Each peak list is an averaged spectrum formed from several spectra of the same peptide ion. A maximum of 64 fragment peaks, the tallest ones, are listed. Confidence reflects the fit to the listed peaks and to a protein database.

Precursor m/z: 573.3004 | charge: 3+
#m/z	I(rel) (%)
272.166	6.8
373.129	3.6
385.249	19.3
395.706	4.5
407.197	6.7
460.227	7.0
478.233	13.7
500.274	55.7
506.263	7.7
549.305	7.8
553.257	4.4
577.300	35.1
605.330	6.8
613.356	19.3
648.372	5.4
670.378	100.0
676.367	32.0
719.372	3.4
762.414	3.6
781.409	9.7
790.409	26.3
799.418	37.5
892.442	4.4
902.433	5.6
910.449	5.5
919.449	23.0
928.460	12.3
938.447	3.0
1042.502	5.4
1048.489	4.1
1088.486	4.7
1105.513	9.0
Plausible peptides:
#1 APTHAVVNEEGLDLPR [99%]
PTMs: none | Formula: C74H120N22O25 | Bond coverage: 11 of 15 | Residues whose order the peaks leave open: A1-H4, P15-R16
Fragment matches:
y2 272.17
internal-NEE 373.13
y3 385.25
b8^2 395.71
b4 407.20
b9^2 460.23
b5 478.23
y4 500.27
internal-PTHAV 506.26
a6 549.31
b11^2 553.26
b6 577.30
internal-PTHAVV 605.33
y5 613.36
a7 648.37
y6 670.38
b7 676.37
a8 762.41
y7-H2O 781.41
b8 790.41
y7 799.42
y8-H2O 910.45
b9 919.45
y8 928.46
y9 1042.50
b10 1048.49
b11-NH3 1088.49
b11 1105.51

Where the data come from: Derived from Zea mays. Method used for fragmentation: CID.